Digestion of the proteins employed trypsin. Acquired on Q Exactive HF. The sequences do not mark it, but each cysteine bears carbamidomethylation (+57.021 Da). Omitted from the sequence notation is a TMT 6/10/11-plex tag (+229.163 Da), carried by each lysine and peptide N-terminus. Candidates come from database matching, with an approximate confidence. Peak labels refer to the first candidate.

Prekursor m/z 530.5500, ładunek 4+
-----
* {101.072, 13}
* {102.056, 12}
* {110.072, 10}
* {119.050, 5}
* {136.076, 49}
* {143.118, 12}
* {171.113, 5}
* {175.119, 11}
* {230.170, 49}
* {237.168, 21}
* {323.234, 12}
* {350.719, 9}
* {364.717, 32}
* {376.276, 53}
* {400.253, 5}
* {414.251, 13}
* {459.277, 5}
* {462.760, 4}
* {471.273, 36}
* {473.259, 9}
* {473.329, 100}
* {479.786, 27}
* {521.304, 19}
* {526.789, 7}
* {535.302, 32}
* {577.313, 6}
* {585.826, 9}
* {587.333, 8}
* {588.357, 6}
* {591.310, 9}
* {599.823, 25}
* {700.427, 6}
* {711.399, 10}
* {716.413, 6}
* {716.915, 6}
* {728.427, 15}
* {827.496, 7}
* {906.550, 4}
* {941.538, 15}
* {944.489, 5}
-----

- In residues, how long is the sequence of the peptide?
  The peptide has 15 residues.

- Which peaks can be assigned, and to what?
  376.276 y1
473.329 y2
237.168 y2++
588.357 y3
728.427 b5
364.717 b5++
827.496 b6
414.251 b6++
941.538 b7
471.273 b7++
535.302 b8++
599.823 b9++
711.399 b5-NH3
462.760 b7-NH3++
526.789 b8-NH3++
591.310 b9-NH3++
700.427 a5
143.118 int. GL-CO
171.113 int. GL
101.072 imm Q
102.056 imm E
136.076 imm Y
230.170 intact tag

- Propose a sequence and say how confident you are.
  RAAAEVNQEYGLDPK
P(correct): 90%

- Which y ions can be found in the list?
  y1, y2 and y3.

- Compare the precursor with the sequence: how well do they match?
  Since the calculated m/z is 530.5442, the error works out to +11.0 ppm.

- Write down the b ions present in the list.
  b5, b6, b7, b8 and b9.